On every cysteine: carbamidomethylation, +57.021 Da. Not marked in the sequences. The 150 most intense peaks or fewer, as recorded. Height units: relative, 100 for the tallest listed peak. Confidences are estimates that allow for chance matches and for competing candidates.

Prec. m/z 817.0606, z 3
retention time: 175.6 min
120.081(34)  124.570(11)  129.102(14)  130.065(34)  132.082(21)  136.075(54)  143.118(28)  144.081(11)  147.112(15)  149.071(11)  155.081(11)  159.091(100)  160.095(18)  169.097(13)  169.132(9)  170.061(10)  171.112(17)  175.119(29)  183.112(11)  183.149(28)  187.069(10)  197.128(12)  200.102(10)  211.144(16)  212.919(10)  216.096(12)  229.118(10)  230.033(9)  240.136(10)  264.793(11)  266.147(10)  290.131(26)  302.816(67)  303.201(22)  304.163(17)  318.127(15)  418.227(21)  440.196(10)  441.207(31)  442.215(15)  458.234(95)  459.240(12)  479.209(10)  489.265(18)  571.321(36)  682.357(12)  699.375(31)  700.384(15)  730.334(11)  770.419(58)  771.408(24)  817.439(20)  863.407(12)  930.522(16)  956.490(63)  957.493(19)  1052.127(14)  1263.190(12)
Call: WMAPIMSFTADEIWAQLPGER
Estimated confidence: 90%
Alternative assignments: none
Formula: C112H165N27O31S2; Theoretical neutral mass: 2448.1606 Da; Precursor mass error: -0.3 ppm; Intensity explained: 56%; Cleavages seen: 9 of 20; Protein: Isoleucine--tRNA ligase (ileS, B4F2T5); Protein positions: 761-781; Species: Proteus mirabilis; Measured neutral mass: 2448.160 Da; Residues whose order the peaks leave open: W1-M2, A3-M6, S7-I13, P18-G19
Annotated peaks: 159.091 immonium W | 458.234 y_4 | 956.490 y_8 | 770.419 y_7 | 571.321 y_5 | 120.081 immonium F | 699.375 y_6 | 441.207 y_4-NH3 | 175.119 y_1 | 183.149 int(PI-CO) | 290.131 a_2 | 957.493 y_8 iso1 | 160.095 immonium W iso1 | 304.163 y_2 | 211.144 int(PI) | 700.384 y_6 iso1 | 318.127 b_2 | 442.215 y_4-NH3 iso1 | 169.097 int(AP) | 682.357 y_6-NH3 | 459.240 y_4 iso1 | 730.334 b_6 | 155.081 int(PG) | 187.069 int(AD) | 200.102 int(AQ)

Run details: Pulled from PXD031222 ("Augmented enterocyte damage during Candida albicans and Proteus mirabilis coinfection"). Organisms in this study: Candida albicans and Proteus mirabilis HI4320. Sample conditions: strain: HI4320; medium: KBM cell culture medium; treatment: none (unconditioned medium); time: 5 h. The digesting enzyme was trypsin. Run on Q Exactive HF.